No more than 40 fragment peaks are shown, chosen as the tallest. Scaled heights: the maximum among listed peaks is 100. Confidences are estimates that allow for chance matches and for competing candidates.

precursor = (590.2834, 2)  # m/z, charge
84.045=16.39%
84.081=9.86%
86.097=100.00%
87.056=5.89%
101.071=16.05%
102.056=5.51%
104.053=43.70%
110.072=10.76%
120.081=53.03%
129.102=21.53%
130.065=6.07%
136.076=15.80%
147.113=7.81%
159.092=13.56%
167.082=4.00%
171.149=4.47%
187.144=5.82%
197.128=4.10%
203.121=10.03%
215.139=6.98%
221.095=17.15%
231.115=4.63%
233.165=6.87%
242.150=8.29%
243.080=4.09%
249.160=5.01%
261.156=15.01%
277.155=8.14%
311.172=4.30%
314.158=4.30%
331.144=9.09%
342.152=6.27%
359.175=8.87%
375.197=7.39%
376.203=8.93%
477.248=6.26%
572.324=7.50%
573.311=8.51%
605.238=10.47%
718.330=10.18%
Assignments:
* 221.095 = y2 +MA
* 231.115 = b2 +MV
* 605.238 = b5 +ENM
* 718.330 = b6 +L
* 331.144 = y3-18
* 342.152 = b3-18
* 203.121 = a2
* 359.175 = NML internal
* 84.045 = Imm-E-18
* 86.097 = Imm-L/I
* 87.056 = Imm-N
* 101.071 = Imm-Q
* 102.056 = Imm-E
* 104.053 = Imm-M
Best candidate: MVENMLIQMA
Reliability: 0.65
Lower-ranked matches: n/a

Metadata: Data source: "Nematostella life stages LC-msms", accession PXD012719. Derived from Nematostella vectensis. The sample was digested using trypsin. Measurements were performed with Q Exactive as the instrument. These are deconvoluted peaks, so an ion of higher charge, the precursor included, can appear at its 1+ m/z.